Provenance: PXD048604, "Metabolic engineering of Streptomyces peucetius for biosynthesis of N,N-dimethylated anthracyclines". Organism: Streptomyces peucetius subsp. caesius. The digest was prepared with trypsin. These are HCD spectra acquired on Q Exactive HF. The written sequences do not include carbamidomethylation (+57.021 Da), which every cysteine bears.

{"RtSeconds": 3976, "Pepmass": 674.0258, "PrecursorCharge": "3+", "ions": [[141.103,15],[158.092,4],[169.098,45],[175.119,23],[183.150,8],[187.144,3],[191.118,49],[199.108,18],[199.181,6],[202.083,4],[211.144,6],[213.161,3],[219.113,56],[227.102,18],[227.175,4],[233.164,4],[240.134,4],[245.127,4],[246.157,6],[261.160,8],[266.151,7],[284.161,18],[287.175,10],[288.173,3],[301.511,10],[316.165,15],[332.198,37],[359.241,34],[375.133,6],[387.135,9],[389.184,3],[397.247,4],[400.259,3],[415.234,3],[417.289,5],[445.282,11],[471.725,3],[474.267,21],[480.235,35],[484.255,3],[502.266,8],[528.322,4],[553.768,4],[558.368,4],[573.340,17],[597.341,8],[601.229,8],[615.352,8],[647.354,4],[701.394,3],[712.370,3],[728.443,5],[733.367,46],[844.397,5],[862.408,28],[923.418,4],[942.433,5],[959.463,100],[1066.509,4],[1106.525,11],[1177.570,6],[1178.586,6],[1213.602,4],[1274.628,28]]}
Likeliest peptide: AFLLSTLPAFPECVDIAR (high, 99%)
Molecular formula: C93H146N22O26S
Bonds covered: 14 of 17
Measured neutral mass: 2019.056 Da
Residues the ladder does not order: A1-F2, S5-L7
Fragment ions: {"int PA-CO": 141.10, "y1-NH3": 158.09, "int PA": 169.10, "y1": 175.12, "int LP-CO": 183.15, "a2": 191.12, "int PE-CO": 199.11, "int LL-CO": 199.18, "int LP": 211.14, "b2": 219.11, "int PE": 227.10, "int LL": 227.18, "int FL-CO": 233.16, "int FP": 245.13, "y2": 246.16, "int FL": 261.16, "y5^2": 287.18, "int PAF": 316.17, "b3": 332.20, "y3": 359.24, "int CVD": 375.13, "int PEC": 387.14, "a4": 417.29, "b4": 445.28, "y8-NH3^2": 471.73, "y4": 474.27, "y8^2": 480.24, "y9^2": 553.77, "y5": 573.34, "int PECVD": 601.23, "b6-H2O": 615.35, "b7-H2O": 728.44, "y6": 733.37, "y7-H2O": 844.40, "y7": 862.41, "y8-NH3": 942.43, "y8": 959.46, "y9": 1106.53, "y10": 1177.57, "y11": 1274.63}